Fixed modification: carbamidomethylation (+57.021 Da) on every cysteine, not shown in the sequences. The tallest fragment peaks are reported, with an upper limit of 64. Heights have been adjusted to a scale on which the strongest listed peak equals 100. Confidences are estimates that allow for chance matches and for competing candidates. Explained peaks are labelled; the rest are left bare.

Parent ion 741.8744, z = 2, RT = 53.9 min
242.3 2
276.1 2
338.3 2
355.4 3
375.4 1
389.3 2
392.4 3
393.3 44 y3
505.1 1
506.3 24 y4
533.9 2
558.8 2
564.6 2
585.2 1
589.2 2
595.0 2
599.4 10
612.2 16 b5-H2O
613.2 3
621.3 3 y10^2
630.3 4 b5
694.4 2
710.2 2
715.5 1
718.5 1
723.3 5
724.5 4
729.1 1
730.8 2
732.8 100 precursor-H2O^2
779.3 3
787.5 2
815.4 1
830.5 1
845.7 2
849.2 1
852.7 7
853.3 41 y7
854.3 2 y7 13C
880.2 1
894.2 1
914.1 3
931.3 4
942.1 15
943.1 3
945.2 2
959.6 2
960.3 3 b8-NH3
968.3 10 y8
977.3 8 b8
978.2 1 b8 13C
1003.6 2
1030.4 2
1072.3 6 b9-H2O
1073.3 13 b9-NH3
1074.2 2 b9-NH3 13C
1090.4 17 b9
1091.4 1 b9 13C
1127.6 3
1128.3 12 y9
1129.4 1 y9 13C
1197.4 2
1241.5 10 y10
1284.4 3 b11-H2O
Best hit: QLICDPSYIPDR[+6.0201] (99%)
Formula: C58[13C]6H101N17O21S | Calculated mass: 1481.7280 Da | Intensity explained: 74% | Cleavages seen: 6 of 11 | Species: Mus musculus | Precursor neutral mass: 1481.734 Da

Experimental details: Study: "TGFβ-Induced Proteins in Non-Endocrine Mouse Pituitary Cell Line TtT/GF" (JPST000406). Sample organism: Mus musculus. Sample details: strain: TtT/GF; material: cultured cells; silac mix: vehicle (light) and SB431542 TGFβ receptor I inhibitor (heavy); fraction: fraction 2. Protein digestion was performed with trypsin. Instrument: LTQ Orbitrap. Fragment tolerance: 0.5 m/z.